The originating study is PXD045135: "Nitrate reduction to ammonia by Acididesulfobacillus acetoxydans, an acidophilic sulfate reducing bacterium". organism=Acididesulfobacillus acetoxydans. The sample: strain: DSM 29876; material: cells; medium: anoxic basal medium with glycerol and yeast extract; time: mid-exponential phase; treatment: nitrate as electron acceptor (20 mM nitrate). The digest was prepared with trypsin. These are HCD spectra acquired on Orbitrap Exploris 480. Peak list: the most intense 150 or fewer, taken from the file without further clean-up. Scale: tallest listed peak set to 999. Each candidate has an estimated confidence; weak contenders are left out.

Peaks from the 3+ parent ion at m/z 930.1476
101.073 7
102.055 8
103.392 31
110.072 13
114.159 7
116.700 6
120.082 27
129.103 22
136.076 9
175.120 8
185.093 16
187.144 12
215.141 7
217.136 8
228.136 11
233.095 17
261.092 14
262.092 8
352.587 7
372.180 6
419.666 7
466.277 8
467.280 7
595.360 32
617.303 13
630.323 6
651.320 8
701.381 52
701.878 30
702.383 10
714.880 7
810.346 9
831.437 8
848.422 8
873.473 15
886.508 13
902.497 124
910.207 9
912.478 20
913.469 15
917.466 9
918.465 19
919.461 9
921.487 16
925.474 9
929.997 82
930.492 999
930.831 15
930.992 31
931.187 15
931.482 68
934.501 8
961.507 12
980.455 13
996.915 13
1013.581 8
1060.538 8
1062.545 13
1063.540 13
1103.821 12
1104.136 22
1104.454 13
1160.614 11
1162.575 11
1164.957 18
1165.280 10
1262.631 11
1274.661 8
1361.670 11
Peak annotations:
101.073	imm(Q)
102.055	imm(E)
175.120	y1
187.144	a2
215.141	b2
617.303	y5
831.437	y7
918.465	y8
919.461	y8 iso1
1361.670	b13
Leading candidate: TLADISKDLGEAM[Oxidation]PGLEISTIAENQR, uncertain, 60%; something unlisted, uncertain, 40%